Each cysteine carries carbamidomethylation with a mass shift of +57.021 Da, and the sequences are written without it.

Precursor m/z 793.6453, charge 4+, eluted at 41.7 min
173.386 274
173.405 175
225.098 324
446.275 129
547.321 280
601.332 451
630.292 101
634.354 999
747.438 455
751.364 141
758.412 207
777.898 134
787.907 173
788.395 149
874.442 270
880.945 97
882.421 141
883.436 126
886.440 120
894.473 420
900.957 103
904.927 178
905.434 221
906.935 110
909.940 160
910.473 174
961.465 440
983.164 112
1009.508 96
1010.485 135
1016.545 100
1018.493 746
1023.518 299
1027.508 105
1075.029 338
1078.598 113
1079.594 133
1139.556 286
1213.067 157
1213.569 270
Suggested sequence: SHPGVTATMFETLANHNINIEM[+15.9949]ISTSAIR 90%
Modified residues: oxidation on M22 | Molecular formula: C135H219N39O45S2 | Explained intensity: 62% | Bond coverage: 12 of 28 | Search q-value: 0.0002 | From protein: Aspartokinase (ask, A0A0D8FUD5) | Location: 339-367 | Taxon: Ferrimicrobium acidiphilum
Ions assigned:
173.386 274 none
173.405 175 none
225.098 324 b2
446.275 129 y4
547.321 280 y5
601.332 451 none
630.292 101 b12++
634.354 999 y6
747.438 455 y7
751.364 141 none
758.412 207 none
777.898 134 none
787.907 173 none
788.395 149 none
874.442 270 none
880.945 97 none
882.421 141 b9
883.436 126 none
886.440 120 none
894.473 420 y8
900.957 103 none
904.927 178 b17++
905.434 221 b17++ isotope
906.935 110 none
909.940 160 none
910.473 174 none
961.465 440 b18++
983.164 112 y27+++
1009.508 96 none
1010.485 135 none
1016.545 100 none
1018.493 746 b19++
1023.518 299 y9
1027.508 105 none
1075.029 338 b20++
1078.598 113 none
1079.594 133 none
1139.556 286 b21++
1213.067 157 b22++
1213.569 270 b22++ isotope

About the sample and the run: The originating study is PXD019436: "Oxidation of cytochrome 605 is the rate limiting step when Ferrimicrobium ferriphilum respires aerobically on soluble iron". Sample organism: Ferrimicrobium acidiphilum DSM 19497. Recorded for this sample: run type: fraction series; strain: DSM 19497; material: cells; fraction: basic reverse phase fraction 03. The peptides come from proteins digested with trypsin. The spectra come from Orbitrap Fusion, and fragmentation was by HCD.